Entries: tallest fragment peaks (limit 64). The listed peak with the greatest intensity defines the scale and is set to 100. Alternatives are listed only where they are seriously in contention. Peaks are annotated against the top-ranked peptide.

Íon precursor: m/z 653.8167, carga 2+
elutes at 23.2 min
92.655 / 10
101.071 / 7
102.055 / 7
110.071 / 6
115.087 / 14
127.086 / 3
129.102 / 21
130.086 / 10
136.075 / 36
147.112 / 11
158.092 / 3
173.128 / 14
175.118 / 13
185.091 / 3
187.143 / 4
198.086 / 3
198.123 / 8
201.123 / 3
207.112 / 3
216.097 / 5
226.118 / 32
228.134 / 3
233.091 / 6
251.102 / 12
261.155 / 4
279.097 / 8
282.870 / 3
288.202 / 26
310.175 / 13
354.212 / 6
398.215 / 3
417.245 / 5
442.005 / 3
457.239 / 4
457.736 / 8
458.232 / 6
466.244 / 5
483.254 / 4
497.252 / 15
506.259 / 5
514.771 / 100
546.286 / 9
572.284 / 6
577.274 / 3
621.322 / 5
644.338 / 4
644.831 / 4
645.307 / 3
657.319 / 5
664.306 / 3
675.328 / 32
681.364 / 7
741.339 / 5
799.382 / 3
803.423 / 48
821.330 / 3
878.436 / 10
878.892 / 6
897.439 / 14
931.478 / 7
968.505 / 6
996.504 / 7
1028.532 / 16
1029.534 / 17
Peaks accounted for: 175.118 y1, 288.202 y2, 417.245 y3, 546.286 y4, 675.328 y5, 803.423 y6, 931.478 y7, 466.244 y7++, 1028.532 y8, 514.771 y8++, 572.284 y9++, 279.097 b2, 158.092 y1-NH3, 657.319 y5-H2O, 457.239 y7-H2O++, 457.736 y7-NH3++, 506.259 y8-NH3++, 251.102 a2, 645.307 precursor-NH3++, 198.123 int. PQ-CO, 226.118 int. PQ, 354.212 int. PQK, 483.254 int. PQKE, 741.339 int. PQKEEE, 101.071 Q immonium, 102.055 E immonium, 136.075 Y immonium, 1029.534 y8 isotope
Sequence: YDPQKEEELR
How sure: secure, 99%
Could also be: none close
PTMs: none | Molecular formula: C56H87N15O21 | Calculated mass: 1305.6201 Da | Matched intensity: 64% | Bonds covered: 9 of 9 | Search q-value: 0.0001 | Source protein: Calponin (cnn2, A0A671UK19) | Neutral mass: 1305.619 Da | Residues the ladder does not order: none

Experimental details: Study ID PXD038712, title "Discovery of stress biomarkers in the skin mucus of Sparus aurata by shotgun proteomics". The sample was prepared from Sparus aurata. Sample details: material: skin mucus; treatment: hypoxia. Protease for the digest: trypsin. Analysis was carried out on Q Exactive.